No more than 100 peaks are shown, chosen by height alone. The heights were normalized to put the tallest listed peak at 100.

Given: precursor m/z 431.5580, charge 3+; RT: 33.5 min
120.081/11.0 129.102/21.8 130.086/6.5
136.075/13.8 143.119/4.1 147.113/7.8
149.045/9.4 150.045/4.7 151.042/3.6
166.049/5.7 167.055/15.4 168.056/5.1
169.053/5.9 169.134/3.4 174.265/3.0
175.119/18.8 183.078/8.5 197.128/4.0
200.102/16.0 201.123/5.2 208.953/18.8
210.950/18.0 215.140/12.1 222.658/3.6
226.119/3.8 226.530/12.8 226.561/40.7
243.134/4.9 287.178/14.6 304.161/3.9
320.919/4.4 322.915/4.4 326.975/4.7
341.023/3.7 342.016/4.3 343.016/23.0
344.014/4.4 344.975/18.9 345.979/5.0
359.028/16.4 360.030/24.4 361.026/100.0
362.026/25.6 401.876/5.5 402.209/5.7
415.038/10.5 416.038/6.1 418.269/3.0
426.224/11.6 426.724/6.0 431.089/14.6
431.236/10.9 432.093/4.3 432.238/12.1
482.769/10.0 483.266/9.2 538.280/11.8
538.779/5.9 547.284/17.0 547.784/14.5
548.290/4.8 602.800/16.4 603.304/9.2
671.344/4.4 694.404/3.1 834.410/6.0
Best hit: AQEIYDELRR
Probability: 0.99
Modifications: none
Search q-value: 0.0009
Protein: Mannosyl-oligosaccharide glucosidase (FOMPIDRAFT_148297, S8EP12)
Fragment ions:
| m/z | ion |
|---|---|
| 175.119 | y1 |
| 222.658 | y3 2+ |
| 287.178 | y4 2+ |
| 426.224 | y6 2+ |
| 482.769 | y7 2+ |
| 547.284 | y8 2+ |
| 200.102 | b2 |
| 671.344 | y5-NH3 |
| 834.410 | y6-NH3 |
| 538.280 | y8-H2O 2+ |
| 602.800 | y9-NH3 2+ |
| 183.078 | b2-NH3 |
| 136.075 | immonium Y |
| 426.724 | y6 2+ M+1 |
| 483.266 | y7 2+ M+1 |
| 538.779 | y8-H2O 2+ M+1 |
| 547.784 | y8 2+ M+1 |
| 548.290 | y8 2+ M+2 |
| 603.304 | y9-NH3 2+ M+1 |

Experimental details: The sample was taken from Fomitopsis pinicola. Peptides were generated by digestion with trypsin. The mass spectrometer was Orbitrap Exploris 480.